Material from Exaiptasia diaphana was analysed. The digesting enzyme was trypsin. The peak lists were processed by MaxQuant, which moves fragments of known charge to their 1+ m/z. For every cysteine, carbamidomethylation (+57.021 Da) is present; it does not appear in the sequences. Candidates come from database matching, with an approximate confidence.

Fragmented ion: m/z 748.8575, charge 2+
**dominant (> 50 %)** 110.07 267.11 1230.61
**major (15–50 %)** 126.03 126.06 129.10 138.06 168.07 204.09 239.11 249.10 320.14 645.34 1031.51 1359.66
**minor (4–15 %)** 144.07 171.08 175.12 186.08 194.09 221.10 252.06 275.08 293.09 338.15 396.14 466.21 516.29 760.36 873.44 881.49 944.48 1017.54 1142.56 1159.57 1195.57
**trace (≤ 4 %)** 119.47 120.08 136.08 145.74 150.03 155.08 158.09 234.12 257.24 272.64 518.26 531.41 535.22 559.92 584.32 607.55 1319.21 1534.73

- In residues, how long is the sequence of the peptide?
  A total of 13 residues.

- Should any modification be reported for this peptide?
  No modification to report.

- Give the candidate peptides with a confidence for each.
  * HEAQSAIDELNNR: 0.99

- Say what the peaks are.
  110.07,imm(H)
158.09,y(1)-NH3
175.12,y(1)
239.11,a(2)
249.10,b(2)-H2O
267.11,b(2)
320.14,b(3)-H2O
338.15,b(3)
466.21,b(4)
516.29,y(4)
535.22,b(5)-H2O
645.34,y(5)
760.36,y(6)
873.44,y(7)
944.48,y(8)
1031.51,y(9)
1142.56,y(10)-NH3
1159.57,y(10)
1230.61,y(11)
1359.66,y(12)

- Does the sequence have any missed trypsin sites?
  None were missed.